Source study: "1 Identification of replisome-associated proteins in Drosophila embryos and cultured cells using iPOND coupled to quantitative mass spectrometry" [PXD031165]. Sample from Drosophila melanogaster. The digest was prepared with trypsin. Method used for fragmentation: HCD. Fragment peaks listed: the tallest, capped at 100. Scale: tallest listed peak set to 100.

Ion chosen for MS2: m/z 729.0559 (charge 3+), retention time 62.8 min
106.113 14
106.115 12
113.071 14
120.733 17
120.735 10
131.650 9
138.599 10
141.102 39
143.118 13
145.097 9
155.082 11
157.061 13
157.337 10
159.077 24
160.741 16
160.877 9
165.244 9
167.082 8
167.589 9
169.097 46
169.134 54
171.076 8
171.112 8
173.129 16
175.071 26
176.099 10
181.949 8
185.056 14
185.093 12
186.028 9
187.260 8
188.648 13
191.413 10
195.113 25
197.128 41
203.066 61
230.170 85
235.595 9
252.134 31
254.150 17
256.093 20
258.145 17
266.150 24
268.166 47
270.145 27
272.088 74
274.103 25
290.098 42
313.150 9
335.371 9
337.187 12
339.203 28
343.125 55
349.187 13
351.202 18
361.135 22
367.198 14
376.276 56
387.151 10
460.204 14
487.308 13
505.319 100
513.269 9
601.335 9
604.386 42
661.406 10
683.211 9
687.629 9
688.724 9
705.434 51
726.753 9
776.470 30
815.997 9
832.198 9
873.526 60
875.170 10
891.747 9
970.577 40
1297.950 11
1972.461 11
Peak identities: 505.319: y2+ | 230.170: cleaved tag | 272.088: b3-H2O+ | 203.066: b2+ | 873.526: y6+ | 376.276: y1+ | 343.125: b4-H2O+ | 705.434: y4+ | 268.166: internal PVA | 290.098: b3+ | 604.386: y3+ | 970.577: y7+ | 252.134: internal PAT-H2O | 776.470: y5+ | 339.203: internal PVAA | 270.145: internal PAT | 175.071: a2+ | 274.103: internal DSA | 266.150: internal APP | 361.135: b4+ | 256.093: internal DSA-H2O | 258.145: internal SAV | 367.198: internal PPAT | 460.204: b5+ | 185.056: b2-H2O+ | 487.308: y2-H2O+ | 337.187: internal AAPP
Sequences that fit:
- SDSAVATSASPVAAPPATVEK(tmt), probability 0.99
Precursor mass error: -0.8 ppm
Intensity explained: 58%
Neutral mass: 2184.146 Da